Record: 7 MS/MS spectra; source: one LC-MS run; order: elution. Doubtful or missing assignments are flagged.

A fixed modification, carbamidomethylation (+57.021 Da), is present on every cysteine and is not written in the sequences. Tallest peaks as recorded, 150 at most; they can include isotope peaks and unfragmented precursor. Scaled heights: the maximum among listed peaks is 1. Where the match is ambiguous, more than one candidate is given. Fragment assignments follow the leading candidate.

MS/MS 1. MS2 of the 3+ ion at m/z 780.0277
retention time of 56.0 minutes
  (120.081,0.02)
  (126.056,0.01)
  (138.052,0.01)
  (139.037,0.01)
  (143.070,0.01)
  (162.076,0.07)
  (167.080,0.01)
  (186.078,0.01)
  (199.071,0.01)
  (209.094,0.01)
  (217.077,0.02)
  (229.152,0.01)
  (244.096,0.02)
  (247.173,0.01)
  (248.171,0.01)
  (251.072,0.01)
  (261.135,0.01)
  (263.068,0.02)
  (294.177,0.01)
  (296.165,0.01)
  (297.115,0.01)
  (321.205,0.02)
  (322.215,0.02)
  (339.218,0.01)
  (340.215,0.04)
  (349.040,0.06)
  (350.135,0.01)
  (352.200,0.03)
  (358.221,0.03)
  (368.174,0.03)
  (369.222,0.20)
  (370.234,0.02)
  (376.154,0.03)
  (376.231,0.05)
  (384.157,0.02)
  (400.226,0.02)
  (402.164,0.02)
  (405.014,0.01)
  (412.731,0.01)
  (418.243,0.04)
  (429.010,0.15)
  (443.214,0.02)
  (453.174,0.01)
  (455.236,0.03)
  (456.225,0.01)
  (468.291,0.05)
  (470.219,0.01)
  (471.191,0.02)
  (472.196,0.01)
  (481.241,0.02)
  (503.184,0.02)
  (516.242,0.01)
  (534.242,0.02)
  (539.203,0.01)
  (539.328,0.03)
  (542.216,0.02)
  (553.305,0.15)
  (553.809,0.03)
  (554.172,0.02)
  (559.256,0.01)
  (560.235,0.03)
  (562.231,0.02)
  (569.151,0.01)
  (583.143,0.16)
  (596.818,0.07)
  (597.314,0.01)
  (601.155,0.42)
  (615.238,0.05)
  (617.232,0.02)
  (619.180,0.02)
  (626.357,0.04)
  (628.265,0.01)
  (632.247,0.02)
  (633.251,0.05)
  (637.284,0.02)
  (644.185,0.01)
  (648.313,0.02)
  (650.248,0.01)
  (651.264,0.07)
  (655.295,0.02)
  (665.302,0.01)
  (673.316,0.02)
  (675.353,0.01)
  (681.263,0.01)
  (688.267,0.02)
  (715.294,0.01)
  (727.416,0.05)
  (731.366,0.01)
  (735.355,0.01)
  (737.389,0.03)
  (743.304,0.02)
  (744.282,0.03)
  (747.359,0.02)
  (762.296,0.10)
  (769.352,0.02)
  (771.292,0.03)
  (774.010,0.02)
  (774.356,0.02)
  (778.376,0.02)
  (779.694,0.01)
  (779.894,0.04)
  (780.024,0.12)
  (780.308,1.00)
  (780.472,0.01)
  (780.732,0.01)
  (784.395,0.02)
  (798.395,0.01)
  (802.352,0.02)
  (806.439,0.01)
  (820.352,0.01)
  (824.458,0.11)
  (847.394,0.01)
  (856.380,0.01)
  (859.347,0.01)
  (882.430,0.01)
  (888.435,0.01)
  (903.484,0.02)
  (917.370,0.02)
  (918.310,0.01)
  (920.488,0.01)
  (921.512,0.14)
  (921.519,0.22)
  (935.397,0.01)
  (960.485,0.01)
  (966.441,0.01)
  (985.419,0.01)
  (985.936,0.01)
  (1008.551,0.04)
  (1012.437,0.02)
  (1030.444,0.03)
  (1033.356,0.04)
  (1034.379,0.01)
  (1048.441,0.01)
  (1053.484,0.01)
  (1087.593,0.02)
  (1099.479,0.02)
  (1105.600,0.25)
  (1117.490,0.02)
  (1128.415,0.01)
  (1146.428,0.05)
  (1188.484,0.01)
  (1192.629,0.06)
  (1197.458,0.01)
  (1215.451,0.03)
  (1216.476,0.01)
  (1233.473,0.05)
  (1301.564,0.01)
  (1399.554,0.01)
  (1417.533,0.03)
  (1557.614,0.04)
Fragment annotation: y3 +PPR (369.222) | y4 +V (468.291) | y5 +A (539.328) | y6 +S (626.357) | y7 +T (727.416) | y8 +P (824.458) | y8^2 (412.731) | y9 +P (921.512) | y10 +S (1008.551) | y11 +P (1105.600) | y11^2 (553.305) | y12 +S (1192.629) | y12^2 (596.818) | y15^2 +M(ox)DL (784.395) | b8 (771.292) | b9 +M(ox) (918.310) | b10 +D (1033.356) | b11 +L (1146.428) | b12 +S (1233.473) | b14 +PS (1417.533) | y3-17 (352.200) | y8-18 (806.439) | y11-18 (1087.593) | y22-17^2 (1117.490) | b3-18 (244.096) | b5-18 (402.164) | b6-18 (569.151) | b7-98 (560.235) | b8-98 (673.316) | b9-98 (820.352) | b11-98 (1048.441) | b11-18 (1128.415) | b12-18 (1215.451) | b14-18 (1399.554) | precursor-98^3 (747.359) | precursor-18^3 (774.010) | precursor-17^3 (774.356) | precursor^3 (780.024) | internal LM(ox)D (376.154) | y11^2 13C (553.809) | y12^2 13C (597.314)
Top hit: SSSSAS(ph)ALM(ox)DLSPSPPTSAVPPR
Probability correct: 0.25
Alternatives: S(ph)SSSASALM(ox)DLSPSPPTSAVPPR (0.25); SSSS(ph)ASALM(ox)DLSPSPPTSAVPPR (0.20); SSS(ph)SASALM(ox)DLSPSPPTSAVPPR (0.15); other (0.15)

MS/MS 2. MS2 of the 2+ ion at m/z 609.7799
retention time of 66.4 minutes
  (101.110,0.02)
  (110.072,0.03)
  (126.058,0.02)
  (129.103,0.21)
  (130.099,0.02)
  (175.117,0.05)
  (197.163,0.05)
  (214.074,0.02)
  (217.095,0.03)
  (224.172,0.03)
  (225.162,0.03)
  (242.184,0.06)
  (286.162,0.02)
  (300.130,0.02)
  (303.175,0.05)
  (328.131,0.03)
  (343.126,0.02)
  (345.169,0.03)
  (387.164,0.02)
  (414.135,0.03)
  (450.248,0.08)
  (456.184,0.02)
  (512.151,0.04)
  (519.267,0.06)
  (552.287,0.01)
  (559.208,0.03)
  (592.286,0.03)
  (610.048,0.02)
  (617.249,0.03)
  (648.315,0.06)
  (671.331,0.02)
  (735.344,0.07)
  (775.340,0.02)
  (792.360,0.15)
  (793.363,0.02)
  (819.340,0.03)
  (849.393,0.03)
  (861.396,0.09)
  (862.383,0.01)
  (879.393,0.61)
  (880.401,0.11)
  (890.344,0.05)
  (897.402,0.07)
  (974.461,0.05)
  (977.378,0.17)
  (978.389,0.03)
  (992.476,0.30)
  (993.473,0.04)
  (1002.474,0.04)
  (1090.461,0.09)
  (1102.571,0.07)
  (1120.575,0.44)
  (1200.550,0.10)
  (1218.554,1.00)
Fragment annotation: y1 +R (175.117) | y2 +Q (303.175) | y3 +F (450.248) | y4 +S(ph) (617.249) | y7 +GSE (890.344) | y8 +S (977.378) | y9 +L (1090.461) | b2 +KL (242.184) | y4-98 (519.267) | y5-98 (648.315) | y6-98 (735.344) | y7-98 (792.360) | y8-98 (879.393) | y9-98 (992.476) | b2-18 (224.172) | b2-17 (225.162) | b7-98 (671.331) | a1 (101.110) | precursor (1218.554) | y7-98 13C (793.363) | y8-98 13C (880.401) | y8 13C (978.389) | y9-98 13C (993.473)
Top hit: KLSGSES(ph)FQR
Probability correct: 0.99
PTMs: phosphorylation on S7
Calculated monoisotopic mass: 1217.5442 Da
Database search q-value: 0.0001

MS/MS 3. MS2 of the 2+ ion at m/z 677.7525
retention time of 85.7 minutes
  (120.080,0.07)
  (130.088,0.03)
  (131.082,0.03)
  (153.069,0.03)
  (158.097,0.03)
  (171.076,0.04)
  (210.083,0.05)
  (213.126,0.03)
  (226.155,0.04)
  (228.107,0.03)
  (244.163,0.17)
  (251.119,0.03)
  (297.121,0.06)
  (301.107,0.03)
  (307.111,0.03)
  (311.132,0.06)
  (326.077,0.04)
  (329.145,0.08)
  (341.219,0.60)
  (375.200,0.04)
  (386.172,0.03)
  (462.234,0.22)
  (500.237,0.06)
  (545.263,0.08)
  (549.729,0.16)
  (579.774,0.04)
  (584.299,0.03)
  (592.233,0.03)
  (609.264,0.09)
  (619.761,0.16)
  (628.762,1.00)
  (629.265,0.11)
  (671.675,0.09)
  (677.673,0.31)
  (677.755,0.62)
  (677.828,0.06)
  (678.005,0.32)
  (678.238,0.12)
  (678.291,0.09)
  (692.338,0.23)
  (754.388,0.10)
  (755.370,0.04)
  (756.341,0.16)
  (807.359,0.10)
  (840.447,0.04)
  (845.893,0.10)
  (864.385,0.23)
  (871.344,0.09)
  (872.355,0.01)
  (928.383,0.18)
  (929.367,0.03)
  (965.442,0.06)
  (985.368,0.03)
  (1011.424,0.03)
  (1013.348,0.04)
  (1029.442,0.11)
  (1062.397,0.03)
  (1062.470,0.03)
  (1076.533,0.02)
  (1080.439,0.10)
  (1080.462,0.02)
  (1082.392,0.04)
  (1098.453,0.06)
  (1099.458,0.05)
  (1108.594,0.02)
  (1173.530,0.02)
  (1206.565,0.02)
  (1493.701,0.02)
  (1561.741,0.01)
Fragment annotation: y3 +AER (375.200) | y4 +S (462.234) | y5 +M(ox) (609.264) | y6 +F (756.341) | y7 +D (871.344) | y8 +G (928.383) | y9 +T (1029.442) | b3 +SAS(ph) (326.077) | y5-17 (592.233) | y6-64 (692.338) | y8-64 (864.385) | y9-64 (965.442) | y9-18 (1011.424) | y10-98 (1098.453) | y10-98^2 (549.729) | b4-98 (329.145) | b5-98 (386.172) | b11-98 (1082.392) | a2 (131.082) | precursor-98^2 (628.762) | precursor^2 (677.755) | F immonium (120.080) | precursor-98^2 13C (629.265) | y7 13C (872.355) | y10-98 13C (1099.458)
Top hit: SAS(ph)TGDFM(ox)SAER
Probability correct: 0.90
Alternatives: S(ph)ASTGDFM(ox)SAER (0.05)
PTMs: phosphorylation on S3 and oxidation on M8
Calculated monoisotopic mass: 1353.4908 Da

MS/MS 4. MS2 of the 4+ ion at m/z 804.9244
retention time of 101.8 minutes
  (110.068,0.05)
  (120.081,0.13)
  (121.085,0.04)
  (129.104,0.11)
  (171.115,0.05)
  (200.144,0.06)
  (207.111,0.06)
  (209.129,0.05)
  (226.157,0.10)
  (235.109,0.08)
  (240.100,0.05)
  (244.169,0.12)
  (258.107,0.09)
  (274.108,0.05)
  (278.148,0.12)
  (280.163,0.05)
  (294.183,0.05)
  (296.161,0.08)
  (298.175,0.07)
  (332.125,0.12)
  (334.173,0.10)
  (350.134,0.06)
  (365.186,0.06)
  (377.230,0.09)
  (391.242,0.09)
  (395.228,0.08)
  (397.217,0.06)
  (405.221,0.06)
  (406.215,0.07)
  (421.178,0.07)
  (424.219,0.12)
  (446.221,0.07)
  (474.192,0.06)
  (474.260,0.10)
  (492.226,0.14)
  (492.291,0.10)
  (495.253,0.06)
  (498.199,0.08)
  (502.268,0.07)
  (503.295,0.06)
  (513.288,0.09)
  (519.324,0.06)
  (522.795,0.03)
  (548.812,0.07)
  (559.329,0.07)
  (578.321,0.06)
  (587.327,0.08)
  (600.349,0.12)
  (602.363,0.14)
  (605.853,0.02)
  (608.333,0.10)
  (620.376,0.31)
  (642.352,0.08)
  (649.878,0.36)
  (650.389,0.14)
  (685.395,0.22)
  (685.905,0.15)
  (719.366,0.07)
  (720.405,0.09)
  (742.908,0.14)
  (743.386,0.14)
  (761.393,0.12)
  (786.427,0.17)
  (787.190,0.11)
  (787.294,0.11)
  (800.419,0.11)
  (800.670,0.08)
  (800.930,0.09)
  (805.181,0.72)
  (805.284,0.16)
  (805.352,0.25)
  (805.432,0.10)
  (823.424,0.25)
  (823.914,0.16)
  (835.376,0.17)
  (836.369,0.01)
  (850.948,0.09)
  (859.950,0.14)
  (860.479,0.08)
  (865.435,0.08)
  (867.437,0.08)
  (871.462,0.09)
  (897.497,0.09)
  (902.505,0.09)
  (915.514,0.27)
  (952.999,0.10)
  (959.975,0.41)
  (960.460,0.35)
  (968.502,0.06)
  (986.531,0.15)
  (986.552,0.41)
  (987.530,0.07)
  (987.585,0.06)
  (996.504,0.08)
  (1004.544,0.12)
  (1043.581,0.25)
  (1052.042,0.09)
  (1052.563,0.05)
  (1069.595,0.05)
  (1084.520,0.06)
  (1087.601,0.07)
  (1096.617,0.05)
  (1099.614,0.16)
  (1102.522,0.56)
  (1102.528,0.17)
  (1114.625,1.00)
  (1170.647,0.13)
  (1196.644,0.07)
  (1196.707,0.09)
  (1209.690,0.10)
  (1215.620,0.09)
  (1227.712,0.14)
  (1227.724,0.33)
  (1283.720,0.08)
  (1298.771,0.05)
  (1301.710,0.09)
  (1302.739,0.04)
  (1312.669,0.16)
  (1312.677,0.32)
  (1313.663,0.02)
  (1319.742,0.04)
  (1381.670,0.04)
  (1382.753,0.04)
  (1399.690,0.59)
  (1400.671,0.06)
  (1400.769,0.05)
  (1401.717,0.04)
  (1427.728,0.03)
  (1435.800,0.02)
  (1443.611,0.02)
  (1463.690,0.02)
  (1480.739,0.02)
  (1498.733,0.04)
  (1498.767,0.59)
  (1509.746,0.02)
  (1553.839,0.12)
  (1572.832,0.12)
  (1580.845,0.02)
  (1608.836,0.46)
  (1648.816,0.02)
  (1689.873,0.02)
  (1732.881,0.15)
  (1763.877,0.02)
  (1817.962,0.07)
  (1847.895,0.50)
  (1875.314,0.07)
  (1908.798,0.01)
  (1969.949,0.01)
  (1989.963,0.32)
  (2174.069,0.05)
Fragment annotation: y2 +PK (244.169) | y4 +SS(ph) (498.199) | y7 +HSI (835.376) | y10 +PGI (1102.528) | y11 +L (1215.620) | y12 +P (1312.669) | y13 +S (1399.690) | y14 +V (1498.767) | y15^2 +F (823.424) | y16 +S (1732.881) | y17 +D (1847.895) | y18^2 +A (959.975) | y19 +A (1989.963) | y20^2 +I (1052.042) | y21 +A (2174.069) | b2 +KP (226.157) | b5 +PPV (519.324) | b6 +T (620.376) | b9 +PPT (915.514) | b10 +Q (1043.581) | b11 +A (1114.625) | b12 +I (1227.712) | b13 +A (1298.771) | b13^2 (649.878) | b14^2 +A (685.395) | b15^2 +D (742.908) | b16^2 +S (786.427) | b17^2 +F (859.950) | b18 +V (1817.962) | b19^2 +S (952.999) | y1-18 (129.104) | y10-98 (1004.544) | y10-18 (1084.520) | y11-98^2 (559.329) | y13-98 (1301.710) | y13-18 (1381.670) | y14-98 (1400.769) | y14-18 (1480.739) | b2-17 (209.129) | b6-18 (602.363) | b10-18^2 (513.288) | b11-18 (1096.617) | b11-18^2 (548.812) | b12-18 (1209.690) | b12-17^2 (605.853) | b16-18 (1553.839) | b17-18^2 (850.948) | precursor-18^4 (800.419) | precursor-17^4 (800.670) | precursor^2 (1608.836) | internal GI (171.115) | internal SF-28 (207.111) | internal SF (235.109) | internal AAD (258.107) | internal TPP-18 (278.148) | internal PPV (294.183) | internal TPP (296.161) | internal PVT (298.175) | internal DSF-18 (332.125) | internal DSF (350.134) | internal PPVT (395.228) | internal PPTQ (424.219) | internal PPTQA (495.253) | H immonium (110.068) | F immonium (120.081) | y12 13C (1313.663)
Top hit: KPPPVTPPTQAIAADSFVSPLPGIHSISS(ph)PK
Probability correct: 0.70
Alternatives: KPPPVTPPTQAIAADSFVSPLPGIHSIS(ph)SPK (0.25)

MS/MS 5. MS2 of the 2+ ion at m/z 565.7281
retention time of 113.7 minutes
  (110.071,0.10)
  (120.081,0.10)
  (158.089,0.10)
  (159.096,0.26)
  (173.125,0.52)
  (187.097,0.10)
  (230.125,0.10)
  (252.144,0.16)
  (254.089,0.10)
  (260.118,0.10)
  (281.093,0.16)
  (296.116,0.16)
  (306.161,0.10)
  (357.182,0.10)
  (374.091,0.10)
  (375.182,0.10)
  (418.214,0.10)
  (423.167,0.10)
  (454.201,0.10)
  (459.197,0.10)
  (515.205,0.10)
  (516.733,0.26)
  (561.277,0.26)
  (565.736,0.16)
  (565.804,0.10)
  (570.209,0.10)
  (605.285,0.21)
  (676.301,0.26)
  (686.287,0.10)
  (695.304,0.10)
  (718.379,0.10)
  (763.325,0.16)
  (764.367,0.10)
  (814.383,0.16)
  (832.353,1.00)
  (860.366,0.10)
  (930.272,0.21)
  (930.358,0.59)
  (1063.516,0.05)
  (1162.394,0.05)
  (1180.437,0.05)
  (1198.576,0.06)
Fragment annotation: y4 (561.277) | y5 +D (676.301) | y6 +S (763.325) | y8^2 +VS(ph) (515.205) | y7-98 (832.353) | b4-98 (357.182) | precursor-98^2 (516.733)
Top hit: TVS(ph)SDWAER
Probability correct: 0.90
PTMs: phosphorylation on S3
Calculated monoisotopic mass: 1129.4441 Da

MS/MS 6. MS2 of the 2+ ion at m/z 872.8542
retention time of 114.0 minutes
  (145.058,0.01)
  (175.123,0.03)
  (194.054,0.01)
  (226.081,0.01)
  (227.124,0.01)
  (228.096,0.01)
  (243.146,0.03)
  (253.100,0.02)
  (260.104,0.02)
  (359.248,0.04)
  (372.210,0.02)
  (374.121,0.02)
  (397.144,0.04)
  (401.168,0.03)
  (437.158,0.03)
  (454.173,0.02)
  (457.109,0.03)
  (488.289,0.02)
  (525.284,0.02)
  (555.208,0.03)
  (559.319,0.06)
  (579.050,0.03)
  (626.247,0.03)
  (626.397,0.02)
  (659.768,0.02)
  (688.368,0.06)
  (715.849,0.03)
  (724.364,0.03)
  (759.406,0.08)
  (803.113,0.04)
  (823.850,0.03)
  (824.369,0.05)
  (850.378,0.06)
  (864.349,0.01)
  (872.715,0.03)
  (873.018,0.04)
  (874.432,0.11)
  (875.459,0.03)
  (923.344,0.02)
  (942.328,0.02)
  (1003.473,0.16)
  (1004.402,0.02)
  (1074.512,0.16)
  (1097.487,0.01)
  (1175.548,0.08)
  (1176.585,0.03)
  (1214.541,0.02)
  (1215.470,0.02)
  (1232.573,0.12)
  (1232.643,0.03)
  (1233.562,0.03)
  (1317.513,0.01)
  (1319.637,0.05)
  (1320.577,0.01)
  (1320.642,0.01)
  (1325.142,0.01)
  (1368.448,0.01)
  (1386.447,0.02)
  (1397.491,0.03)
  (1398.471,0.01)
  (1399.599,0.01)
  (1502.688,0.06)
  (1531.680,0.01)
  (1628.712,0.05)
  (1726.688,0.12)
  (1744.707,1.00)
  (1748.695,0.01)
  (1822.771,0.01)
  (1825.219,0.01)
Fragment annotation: y3 +AIR (359.248) | y4 +E (488.289) | y5 +A (559.319) | y6 +E (688.368) | y7 +A (759.406) | y9 +ED (1003.473) | y10 +A (1074.512) | y11 +T (1175.548) | y12 +G (1232.573) | y13 +S(ph) (1399.599) | b2 +GS (145.058) | b14 (1386.447) | y12-18 (1214.541) | y15-98 (1502.688) | b14-18 (1368.448) | precursor-98^2 (823.850) | precursor-17^2 (864.349) | precursor (1744.707) | internal AEAE (401.168)
Top hit: GSSNS(ph)GTAEDAEAEAIR
Probability correct: 0.70
Alternatives: GSS(ph)NSGTAEDAEAEAIR (0.25)

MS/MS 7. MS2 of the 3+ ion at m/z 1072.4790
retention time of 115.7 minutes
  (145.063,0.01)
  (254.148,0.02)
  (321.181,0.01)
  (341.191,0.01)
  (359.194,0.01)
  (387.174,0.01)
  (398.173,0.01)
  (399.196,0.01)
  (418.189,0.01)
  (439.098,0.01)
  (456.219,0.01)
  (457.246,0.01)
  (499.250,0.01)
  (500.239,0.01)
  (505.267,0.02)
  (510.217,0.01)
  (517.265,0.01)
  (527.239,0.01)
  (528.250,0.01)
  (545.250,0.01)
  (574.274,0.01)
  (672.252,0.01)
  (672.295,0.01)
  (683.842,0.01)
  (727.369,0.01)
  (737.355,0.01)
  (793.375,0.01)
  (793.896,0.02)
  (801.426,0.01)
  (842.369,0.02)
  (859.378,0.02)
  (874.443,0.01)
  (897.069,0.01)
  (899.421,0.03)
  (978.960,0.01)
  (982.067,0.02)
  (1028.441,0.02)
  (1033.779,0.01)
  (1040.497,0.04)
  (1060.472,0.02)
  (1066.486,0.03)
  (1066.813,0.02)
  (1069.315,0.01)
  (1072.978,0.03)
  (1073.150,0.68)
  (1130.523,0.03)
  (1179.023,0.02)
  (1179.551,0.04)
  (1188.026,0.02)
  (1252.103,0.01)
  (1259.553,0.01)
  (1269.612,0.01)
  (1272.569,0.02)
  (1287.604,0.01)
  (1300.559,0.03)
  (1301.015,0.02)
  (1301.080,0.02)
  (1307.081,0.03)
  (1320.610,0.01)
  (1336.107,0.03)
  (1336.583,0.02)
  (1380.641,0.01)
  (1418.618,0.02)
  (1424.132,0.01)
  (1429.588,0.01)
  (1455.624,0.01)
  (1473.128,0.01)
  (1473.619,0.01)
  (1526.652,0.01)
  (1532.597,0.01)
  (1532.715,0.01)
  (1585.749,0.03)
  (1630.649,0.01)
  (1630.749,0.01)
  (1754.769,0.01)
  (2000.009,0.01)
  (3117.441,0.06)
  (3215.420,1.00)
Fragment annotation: y3 +SSK (321.181) | y5 +PS (505.267) | y6 +S(ph) (672.252) | y8 +GI (842.369) | y14 (1418.618) | y21^2 (1130.523) | y22^2 +P (1179.023) | y25^2 +GGE (1300.559) | y26^2 +A (1336.107) | b4 (359.194) | b6 +GE (545.250) | b10 (859.378) | b16 (1585.749) | b16^2 (793.375) | b18^2 +PD (899.421) | b26^2 (1272.569) | y6-98 (574.274) | y13-18^2 (672.295) | y14-98 (1320.610) | y16-98 (1532.715) | b3-18 (254.148) | b6-18 (527.239) | b27-98^2 (1307.081) | b31-17^2 (1526.652) | a6 (517.265) | precursor-18^3 (1066.486) | precursor (3215.420) | internal PHLHQN (727.369) | precursor-18^3 13C (1066.813)
Top hit: ASISGEAGGEPHLHQNPDGTTSTEGIS(ph)PSSSK
Probability correct: 0.85
Alternatives: other (0.15)
PTMs: phosphorylation on S27
Calculated monoisotopic mass: 3214.4052 Da
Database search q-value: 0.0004

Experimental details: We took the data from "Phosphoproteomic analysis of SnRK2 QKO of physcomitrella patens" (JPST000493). Experimental condition: organism: Physcomitrella patens. Digestion protease: trypsin. Spectra were acquired on TripleTOF 5600.